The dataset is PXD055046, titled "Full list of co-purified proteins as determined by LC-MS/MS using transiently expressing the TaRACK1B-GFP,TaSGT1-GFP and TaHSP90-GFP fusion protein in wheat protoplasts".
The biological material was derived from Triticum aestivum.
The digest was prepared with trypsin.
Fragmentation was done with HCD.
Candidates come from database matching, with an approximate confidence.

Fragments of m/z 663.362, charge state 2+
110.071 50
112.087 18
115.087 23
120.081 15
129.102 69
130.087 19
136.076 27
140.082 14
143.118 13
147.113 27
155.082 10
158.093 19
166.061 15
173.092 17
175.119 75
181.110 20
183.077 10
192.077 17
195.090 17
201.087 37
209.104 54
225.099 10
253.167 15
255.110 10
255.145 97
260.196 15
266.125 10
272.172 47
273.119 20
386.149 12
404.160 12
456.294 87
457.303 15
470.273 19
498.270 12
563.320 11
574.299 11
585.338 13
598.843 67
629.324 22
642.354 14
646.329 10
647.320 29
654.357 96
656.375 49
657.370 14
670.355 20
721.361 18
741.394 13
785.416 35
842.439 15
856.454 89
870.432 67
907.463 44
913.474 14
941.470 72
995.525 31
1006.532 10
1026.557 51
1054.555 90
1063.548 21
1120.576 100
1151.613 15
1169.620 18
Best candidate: EALRAEAEALPR (very high)
Molecular formula: C56H96N18O19
Theoretical neutral mass: 1324.7099 Da
Intensity explained: 60%
Bonds covered: 10 of 11
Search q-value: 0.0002
From protein: sulfate adenylyltransferase (CAMPLR22A2D_LOCUS279, A0A9R1JDR9)
Residues: 84-95
Organism: Triticum aestivum
Precursor neutral mass: 1324.709 Da
Residues whose order the peaks leave open: L3-R4
Peak labels: y1 175.119, y2 272.172, y4 456.294, y5 585.338, y6 656.375, y7 785.416, y8 856.454, y10++ 563.320, y11++ 598.843, b2 201.087, b4 470.273, b6 670.355, b7 741.394, b8 870.432, b9 941.470, b10 1054.555, b11 1151.613, y1-NH3 158.093, y2-NH3 255.145, y9-NH3 995.525, y9-NH3++ 498.270, b2-H2O 183.077, a2 173.092, a6 642.354, a8 842.439, a9 913.474, a10 1026.557, precursor-H2O++ 654.357, imm R-NH3 112.087